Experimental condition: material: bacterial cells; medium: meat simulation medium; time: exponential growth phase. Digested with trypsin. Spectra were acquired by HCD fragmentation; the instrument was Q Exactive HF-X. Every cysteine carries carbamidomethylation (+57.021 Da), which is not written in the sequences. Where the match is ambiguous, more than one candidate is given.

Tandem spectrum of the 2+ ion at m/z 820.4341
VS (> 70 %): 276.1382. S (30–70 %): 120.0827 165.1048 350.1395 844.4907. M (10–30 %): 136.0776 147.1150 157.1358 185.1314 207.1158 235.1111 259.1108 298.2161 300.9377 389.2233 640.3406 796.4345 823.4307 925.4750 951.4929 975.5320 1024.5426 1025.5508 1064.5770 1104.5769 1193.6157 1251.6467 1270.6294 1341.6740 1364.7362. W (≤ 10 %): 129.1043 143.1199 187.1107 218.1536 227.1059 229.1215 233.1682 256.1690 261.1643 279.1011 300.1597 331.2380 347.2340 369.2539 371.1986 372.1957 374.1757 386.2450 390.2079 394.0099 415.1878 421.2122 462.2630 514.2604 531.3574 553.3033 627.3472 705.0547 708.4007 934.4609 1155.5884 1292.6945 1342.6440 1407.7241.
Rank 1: FQLFEMPSETVLAK (0.99)
Bond coverage: 9 of 13
Protein: Acetate kinase (ackA, A0A1D2LLN0)
Position in protein: 16-29
Annotated peaks: y1 (147.12), y2 (218.15), y3 (331.24), y5 (531.36), y8 (844.49), y9 (975.53), y10 (1104.58), y11 (1251.65), y12 (1364.74), b2 (276.14), b3 (389.22), y1-H2O (129.10), b2-NH3 (259.11), b3-NH3 (372.20), LA-CO internal (157.14), LA internal (185.13), LF-CO internal (233.17), LF internal (261.16), LFE internal (390.21), PSET internal (415.19), PSETV internal (514.26), PSETVL internal (627.35), F immonium (120.08)
Further peaks fit a co-eluting peptide: AYDVELQDFVDSIK [z=2] - b2 (235.11), y3 (347.23), b3 (350.14), y4 (462.26), y6 (708.40), y7 (823.43), y8 (951.49), y9 (1064.58), y10 (1193.62), y11 (1292.69), y12 (1407.72)